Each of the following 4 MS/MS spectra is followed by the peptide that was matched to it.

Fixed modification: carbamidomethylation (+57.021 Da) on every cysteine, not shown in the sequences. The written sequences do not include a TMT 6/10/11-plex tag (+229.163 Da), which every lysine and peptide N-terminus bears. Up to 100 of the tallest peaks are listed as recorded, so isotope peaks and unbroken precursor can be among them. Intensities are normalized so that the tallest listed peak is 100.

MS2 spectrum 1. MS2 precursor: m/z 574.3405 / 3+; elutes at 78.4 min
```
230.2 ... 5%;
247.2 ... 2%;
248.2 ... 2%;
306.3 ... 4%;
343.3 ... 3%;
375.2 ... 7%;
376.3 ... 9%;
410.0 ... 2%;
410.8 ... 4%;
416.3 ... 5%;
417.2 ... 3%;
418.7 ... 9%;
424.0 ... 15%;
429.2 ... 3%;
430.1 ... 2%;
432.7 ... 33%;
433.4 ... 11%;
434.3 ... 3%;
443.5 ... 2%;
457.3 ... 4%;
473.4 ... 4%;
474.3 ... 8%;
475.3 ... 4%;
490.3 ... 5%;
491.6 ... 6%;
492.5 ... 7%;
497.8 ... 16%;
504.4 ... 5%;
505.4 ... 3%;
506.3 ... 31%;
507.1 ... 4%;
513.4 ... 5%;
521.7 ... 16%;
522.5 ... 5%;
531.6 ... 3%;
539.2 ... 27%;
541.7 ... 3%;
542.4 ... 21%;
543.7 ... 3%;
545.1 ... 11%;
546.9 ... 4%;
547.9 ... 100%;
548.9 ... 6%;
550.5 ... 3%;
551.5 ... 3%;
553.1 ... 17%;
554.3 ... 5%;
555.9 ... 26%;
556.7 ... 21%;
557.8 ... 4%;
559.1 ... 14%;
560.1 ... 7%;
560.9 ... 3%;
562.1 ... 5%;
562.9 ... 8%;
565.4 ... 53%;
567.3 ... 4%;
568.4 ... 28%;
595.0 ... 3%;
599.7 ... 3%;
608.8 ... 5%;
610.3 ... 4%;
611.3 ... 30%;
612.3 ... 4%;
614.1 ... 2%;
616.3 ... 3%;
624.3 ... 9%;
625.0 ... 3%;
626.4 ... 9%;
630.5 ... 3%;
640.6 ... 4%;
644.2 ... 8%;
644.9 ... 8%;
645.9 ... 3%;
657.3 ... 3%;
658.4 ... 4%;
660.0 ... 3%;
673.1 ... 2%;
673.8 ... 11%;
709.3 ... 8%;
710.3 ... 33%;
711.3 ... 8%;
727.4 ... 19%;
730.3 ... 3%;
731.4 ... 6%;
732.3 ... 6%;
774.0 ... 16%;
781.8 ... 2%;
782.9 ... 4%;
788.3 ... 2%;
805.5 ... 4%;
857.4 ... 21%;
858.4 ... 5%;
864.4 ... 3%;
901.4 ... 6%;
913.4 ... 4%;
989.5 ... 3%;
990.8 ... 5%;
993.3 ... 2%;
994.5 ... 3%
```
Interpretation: ALVITHFVHVAER (secure, 99%)
Chemical formula: C77[13C]4H130N21[15N]O19 | Share of listed intensity explained: 52% | Bonds covered: 9 of 12
Peak labels: 547.9 -> y9 2+, 432.7 -> b6 2+, 710.3 -> y6, 506.3 -> b7 2+, 611.3 -> y5, 568.4 -> prec-H2O 3+, 539.2 -> y9-H2O 2+, 555.9 -> b8 2+, 857.4 -> y7, 727.4 -> b5, 497.8 -> y8 2+, 774.0 -> b12 2+, 424.0 -> b6-H2O 2+, 673.8 -> b10 2+, 624.3 -> b9 2+, 626.4 -> b4, 709.3 -> b11 2+ or b5-H2O, 474.3 -> y4, 711.3 -> y6 isotope, 375.2 -> y3, 513.4 -> b3, 858.4 -> y7 isotope, 612.3 -> y5 isotope, 864.4 -> b6, 994.5 -> y8

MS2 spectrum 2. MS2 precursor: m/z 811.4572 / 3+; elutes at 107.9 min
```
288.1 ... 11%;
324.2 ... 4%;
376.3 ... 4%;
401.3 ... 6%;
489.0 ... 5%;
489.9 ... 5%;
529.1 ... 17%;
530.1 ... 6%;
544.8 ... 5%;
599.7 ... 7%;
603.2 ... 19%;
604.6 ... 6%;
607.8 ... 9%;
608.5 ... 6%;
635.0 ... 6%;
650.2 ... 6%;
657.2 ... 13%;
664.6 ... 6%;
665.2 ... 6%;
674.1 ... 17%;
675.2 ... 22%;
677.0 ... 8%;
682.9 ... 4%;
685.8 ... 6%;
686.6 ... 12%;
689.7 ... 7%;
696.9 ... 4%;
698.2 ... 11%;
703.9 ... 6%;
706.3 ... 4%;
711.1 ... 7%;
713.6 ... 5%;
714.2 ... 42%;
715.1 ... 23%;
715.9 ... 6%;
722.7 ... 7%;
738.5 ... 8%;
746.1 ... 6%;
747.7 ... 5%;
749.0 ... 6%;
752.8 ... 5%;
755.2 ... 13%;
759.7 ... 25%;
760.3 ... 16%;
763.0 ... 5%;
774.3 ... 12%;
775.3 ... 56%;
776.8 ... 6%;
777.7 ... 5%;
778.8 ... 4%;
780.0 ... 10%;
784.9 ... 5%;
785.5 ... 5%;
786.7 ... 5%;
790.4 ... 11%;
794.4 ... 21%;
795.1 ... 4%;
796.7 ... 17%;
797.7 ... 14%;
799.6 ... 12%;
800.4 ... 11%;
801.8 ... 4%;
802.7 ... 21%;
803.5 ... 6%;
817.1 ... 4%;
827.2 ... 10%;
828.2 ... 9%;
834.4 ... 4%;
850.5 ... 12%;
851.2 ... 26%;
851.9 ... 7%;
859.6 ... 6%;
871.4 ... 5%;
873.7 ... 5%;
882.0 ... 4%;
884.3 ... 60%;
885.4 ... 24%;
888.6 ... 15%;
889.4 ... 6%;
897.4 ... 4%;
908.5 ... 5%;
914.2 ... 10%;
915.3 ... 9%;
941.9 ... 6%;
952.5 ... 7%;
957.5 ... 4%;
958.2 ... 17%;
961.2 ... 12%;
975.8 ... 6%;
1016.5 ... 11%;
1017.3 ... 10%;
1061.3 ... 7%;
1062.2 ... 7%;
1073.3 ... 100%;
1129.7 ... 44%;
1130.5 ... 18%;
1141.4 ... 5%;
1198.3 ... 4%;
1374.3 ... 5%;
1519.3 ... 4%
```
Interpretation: LFLAPLPCTEFSLGQQLLR (secure, 99%)
Chemical formula: C110[13C]4H183N26[15N]O29S | Share of listed intensity explained: 47% | Bonds covered: 13 of 18
Peak labels: 1073.3 -> b17 2+, 884.3 -> b6, 775.3 -> y13 2+, 1129.7 -> b18 2+, 714.2 -> y6, 759.7 -> b11 2+, 885.4 -> b6 isotope, 715.1 -> y6 isotope, 794.4 -> b12-H2O 2+, 603.2 -> b3, 674.1 -> b4, 529.1 -> y4, 888.6 -> b14 2+, 657.2 -> y5, 686.6 -> b10 2+, 1016.5 -> b16 2+, 288.1 -> y2, 914.2 -> y8, 827.2 -> y7, 530.1 -> y4 isotope, 1141.4 -> b8

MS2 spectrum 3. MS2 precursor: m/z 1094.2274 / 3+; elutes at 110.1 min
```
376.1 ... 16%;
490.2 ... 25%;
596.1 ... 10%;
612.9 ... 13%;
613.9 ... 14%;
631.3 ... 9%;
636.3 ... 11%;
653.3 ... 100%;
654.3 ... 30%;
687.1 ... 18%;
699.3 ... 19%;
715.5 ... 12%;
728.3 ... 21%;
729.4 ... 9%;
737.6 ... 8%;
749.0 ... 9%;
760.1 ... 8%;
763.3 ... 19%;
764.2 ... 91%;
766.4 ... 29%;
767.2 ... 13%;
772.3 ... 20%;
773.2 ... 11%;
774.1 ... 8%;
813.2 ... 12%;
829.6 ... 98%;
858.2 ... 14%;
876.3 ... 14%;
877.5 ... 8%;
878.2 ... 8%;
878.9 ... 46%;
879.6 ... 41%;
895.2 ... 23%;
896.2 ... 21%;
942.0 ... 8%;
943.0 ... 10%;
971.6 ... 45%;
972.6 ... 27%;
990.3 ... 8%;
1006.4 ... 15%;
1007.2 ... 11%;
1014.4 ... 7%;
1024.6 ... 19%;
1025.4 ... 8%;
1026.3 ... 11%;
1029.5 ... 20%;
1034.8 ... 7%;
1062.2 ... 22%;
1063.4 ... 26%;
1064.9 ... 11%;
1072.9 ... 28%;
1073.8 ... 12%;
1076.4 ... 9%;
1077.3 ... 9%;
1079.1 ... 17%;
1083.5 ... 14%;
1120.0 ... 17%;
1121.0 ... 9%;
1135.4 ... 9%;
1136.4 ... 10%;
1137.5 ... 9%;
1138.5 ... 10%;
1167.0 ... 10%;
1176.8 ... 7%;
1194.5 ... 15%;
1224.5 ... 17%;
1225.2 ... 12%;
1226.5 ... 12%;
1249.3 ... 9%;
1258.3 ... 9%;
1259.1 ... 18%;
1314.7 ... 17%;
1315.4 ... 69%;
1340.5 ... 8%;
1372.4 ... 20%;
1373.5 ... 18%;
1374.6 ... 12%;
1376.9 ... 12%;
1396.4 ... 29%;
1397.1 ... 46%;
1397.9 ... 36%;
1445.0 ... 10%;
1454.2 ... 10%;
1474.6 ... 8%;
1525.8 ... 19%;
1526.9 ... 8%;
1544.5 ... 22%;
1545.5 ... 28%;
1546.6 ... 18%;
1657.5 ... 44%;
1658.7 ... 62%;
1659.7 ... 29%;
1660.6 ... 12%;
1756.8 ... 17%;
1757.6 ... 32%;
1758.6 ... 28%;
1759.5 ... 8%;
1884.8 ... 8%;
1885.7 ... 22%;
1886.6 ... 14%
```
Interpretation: LEQEFGEYFTAIVQGDSLEEIYNK (secure, 99%)
Chemical formula: C144[13C]8H228N30[15N]2O48 | Share of listed intensity explained: 40% | Bonds covered: 15 of 23
Peak labels: 653.3 -> y3, 829.6 -> b12 2+, 878.9 -> b13 2+, 971.6 -> b15 2+, 1657.5 -> b12, 654.3 -> y3 isotope, 766.4 -> y4, 1396.4 -> y10 or b22 2+, 1063.4 -> b17-H2O 2+, 490.2 -> y2, 895.2 -> y5, 1544.5 -> b11, 1062.2 -> b7, 1372.4 -> b9, 1373.5 -> b9 isotope, 1314.7 -> b21 2+, 1224.5 -> y8, 1756.8 -> b13, 1120.0 -> b18-H2O 2+, 376.1 -> y1, 1006.4 -> y6-H2O, 876.3 -> b5, 858.2 -> b5-H2O, 767.2 -> y4 isotope, 612.9 -> y8 2+, 1225.2 -> b8, 1007.2 -> y6-H2O isotope, 943.0 -> b14 2+, 1258.3 -> b20 2+, 877.5 -> b5 isotope, 1884.8 -> b14

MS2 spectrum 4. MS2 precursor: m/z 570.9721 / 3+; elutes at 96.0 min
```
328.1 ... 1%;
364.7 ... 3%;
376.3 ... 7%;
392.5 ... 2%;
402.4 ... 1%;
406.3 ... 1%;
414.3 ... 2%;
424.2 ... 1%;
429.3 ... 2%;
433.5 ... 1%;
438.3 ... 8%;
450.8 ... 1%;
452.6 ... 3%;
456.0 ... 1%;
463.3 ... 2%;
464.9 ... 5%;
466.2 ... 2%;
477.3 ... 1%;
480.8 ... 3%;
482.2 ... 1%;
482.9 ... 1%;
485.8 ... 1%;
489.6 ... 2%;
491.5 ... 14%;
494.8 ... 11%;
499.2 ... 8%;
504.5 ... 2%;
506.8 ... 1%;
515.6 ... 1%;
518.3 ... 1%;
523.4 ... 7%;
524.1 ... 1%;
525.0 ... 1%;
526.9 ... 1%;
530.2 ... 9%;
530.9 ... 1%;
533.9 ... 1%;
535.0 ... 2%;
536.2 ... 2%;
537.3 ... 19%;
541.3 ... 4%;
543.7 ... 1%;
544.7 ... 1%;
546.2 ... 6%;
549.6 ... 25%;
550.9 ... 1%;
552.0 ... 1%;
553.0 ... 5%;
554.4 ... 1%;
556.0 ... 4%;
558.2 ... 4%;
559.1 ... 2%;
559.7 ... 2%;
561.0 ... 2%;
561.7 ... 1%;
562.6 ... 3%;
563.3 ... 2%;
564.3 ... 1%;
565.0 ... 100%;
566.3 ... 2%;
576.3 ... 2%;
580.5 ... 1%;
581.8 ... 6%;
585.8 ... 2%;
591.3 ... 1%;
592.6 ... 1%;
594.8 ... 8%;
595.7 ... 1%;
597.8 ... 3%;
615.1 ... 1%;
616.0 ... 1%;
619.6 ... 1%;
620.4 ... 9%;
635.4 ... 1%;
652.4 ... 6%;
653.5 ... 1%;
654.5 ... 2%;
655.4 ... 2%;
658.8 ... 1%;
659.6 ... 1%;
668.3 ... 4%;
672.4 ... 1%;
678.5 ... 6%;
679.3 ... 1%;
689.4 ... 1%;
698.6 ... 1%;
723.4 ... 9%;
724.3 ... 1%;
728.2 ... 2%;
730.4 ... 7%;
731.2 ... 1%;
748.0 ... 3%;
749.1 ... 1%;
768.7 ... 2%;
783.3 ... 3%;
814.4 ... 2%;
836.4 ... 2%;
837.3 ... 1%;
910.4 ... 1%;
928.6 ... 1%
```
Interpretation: LASGGDPTYAFNIR (secure, 99%)
Chemical formula: C74[13C]4H120N19[15N]O23 | Share of listed intensity explained: 43% | Bonds covered: 5 of 13
Peak labels: 565.0 -> prec-H2O 3+, 537.3 -> b9-H2O 2+, 491.5 -> y8 2+, 620.4 -> y5, 730.4 -> b6, 581.8 -> b10 2+, 546.2 -> b9 2+, 464.9 -> b8 2+, 558.2 -> b4, 783.3 -> y6, 731.2 -> b6 isotope

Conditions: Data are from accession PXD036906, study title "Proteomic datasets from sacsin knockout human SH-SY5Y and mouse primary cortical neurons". Source organism: Mus musculus. Proteolytic enzyme: trypsin. Note that fragmentation was by CID. Fragment tolerance: 0.5 m/z.